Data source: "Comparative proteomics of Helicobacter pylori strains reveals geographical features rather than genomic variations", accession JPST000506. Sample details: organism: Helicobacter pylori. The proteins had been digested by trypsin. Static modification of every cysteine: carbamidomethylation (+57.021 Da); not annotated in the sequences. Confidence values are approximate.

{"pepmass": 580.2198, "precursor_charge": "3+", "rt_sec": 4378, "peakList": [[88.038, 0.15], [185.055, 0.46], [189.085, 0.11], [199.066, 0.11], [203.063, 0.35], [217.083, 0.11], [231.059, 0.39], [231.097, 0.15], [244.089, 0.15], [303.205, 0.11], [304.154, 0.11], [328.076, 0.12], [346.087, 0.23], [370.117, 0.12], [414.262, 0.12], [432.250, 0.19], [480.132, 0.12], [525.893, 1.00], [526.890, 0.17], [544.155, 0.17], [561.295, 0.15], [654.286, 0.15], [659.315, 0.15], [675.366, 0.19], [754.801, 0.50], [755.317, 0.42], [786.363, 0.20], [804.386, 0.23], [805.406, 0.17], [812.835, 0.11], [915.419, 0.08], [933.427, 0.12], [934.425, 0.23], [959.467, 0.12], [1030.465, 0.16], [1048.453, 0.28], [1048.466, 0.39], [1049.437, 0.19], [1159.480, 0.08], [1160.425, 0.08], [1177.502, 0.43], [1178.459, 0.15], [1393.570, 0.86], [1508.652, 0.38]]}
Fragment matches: y(3) at 432.250, y(4) at 561.295, y(6) at 804.386, y(7) at 933.427, y(8) at 1048.453, y(9) at 1177.502, y(11) at 1393.570, y(12)++ at 754.801, b(2) at 231.059, b(3) at 346.087, y(6)-H2O at 786.363, y(7)-H2O at 915.419, y(9)-H2O at 1159.480, b(3)-H2O at 328.076, b(5)-H2O at 544.155, a(1) at 88.038, a(2) at 203.063, int SE-CO at 189.085, int SE at 217.083
Proposed peptide: DDDSEEDEENEERK - very strong
Formula: C65H99N19O37; Theoretical neutral mass: 1737.6449 Da; Precursor mass error: -4.2 ppm; Bond coverage: 8 of 13; Precursor neutral mass: 1737.638 Da; Residues the ladder does not order: S4-E5, E9-N10, E12-K14